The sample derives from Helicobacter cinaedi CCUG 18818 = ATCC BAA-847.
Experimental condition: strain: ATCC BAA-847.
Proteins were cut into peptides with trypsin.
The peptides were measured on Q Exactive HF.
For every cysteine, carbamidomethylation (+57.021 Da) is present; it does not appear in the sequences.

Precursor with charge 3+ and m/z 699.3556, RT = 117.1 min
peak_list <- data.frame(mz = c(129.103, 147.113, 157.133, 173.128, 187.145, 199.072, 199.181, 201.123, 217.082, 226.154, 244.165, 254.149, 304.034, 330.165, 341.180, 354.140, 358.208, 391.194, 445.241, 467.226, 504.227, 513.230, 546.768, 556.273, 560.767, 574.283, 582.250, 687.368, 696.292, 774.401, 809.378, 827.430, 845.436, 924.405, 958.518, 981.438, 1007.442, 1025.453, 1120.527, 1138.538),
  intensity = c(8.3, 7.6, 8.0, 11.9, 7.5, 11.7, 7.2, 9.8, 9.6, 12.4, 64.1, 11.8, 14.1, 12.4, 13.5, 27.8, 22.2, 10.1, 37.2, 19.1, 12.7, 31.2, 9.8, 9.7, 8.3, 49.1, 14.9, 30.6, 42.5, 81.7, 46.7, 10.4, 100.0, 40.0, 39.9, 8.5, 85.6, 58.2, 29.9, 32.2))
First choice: DTHIDNIDTLLASIESNPK
ID confidence: 99%
Mods: none; Molecular formula: C89H146N24O34; Calculated monoisotopic mass: 2095.0433 Da; Error: +0.8 ppm; Intensity explained: 93%; Backbone bonds with an ion: 17 of 18; Protein match: protein-glutamate O-methyltransferase (cheR, A0AAI8QHC2); Location: 42-60; Taxon: Helicobacter cinaedi; Measured neutral mass: 2095.045 Da; Order not fixed by the main ion series: D1-T2
Fragment matches:
y1	147.113
y2	244.165
y3	358.208
y4	445.241
y5	574.283
y6	687.368
y7	774.401
y8	845.436
y9	958.518
b2	217.082
b3	354.140
b4	467.226
b5	582.250
b6	696.292
b7	809.378
b8	924.405
b9	1025.453
b9 2+	513.230
b10	1138.538
y1-H2O	129.103
y2-H2O	226.154
y3-NH3	341.180
y5-H2O	556.273
y8-H2O	827.430
b2-H2O	199.072
b9-H2O	1007.442
b9-H2O 2+	504.227
b10-H2O	1120.527
b10-H2O 2+	560.767
int SI-CO	173.128
int SI	201.123
int IDT	330.165